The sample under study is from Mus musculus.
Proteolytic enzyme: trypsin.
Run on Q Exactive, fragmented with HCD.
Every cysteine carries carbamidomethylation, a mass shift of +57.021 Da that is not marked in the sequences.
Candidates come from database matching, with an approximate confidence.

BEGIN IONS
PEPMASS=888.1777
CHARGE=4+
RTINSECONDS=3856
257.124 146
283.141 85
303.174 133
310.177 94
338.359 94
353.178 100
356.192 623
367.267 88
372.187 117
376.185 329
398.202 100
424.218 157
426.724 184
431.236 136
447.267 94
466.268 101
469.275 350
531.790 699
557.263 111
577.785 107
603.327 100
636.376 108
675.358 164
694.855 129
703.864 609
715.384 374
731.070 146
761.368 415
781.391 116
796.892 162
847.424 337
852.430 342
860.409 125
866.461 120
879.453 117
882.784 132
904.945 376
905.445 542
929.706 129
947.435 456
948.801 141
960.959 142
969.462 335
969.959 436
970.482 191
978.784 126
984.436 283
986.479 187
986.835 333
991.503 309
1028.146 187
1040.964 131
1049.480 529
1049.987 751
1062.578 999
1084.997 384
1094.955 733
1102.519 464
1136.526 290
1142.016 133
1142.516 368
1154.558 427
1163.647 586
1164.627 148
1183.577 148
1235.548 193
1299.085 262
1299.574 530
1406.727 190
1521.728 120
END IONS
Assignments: 257.124 (int(QQ)), 303.174 (y3), 356.192 (b3), 372.187 (int(EK[+114.0429])), 426.724 (y8(2+)), 431.236 (y4), 469.275 (b4), 531.790 (y10(2+)), 675.358 (y12(2+)), 694.855 (y13-H2O(2+)), 703.864 (y13(2+)), 715.384 (y7), 847.424 (y15(2+)), 852.430 (y8), 904.945 (y16(2+)), 905.445 (y16(2+)+i), 960.959 (y17-NH3(2+)), 969.462 (y17(2+)), 969.959 (y17(2+)+i), 1040.964 (y18-NH3(2+)), 1049.480 (y18(2+)), 1049.987 (y18(2+)+i), 1062.578 (y10), 1084.997 (y19(2+)), 1142.016 (y20(2+)), 1235.548 (b21-H2O(2+)), 1299.085 (y24(2+)), 1406.727 (y13)
Suggested sequence: VQQLLEK[+114.0429]GADANACEDTWGWTPLHNAVQAGR, near certain
PTMs: a diglycine remnant of ubiquitin on K7
Calculated mass: 3548.6855 Da
Share of listed intensity explained: 52%
Bonds covered: 16 of 30
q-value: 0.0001
Protein match: 2-5A-dependent ribonuclease (Rnasel, Q05921)
Position in protein: 41-71
Species: Mus musculus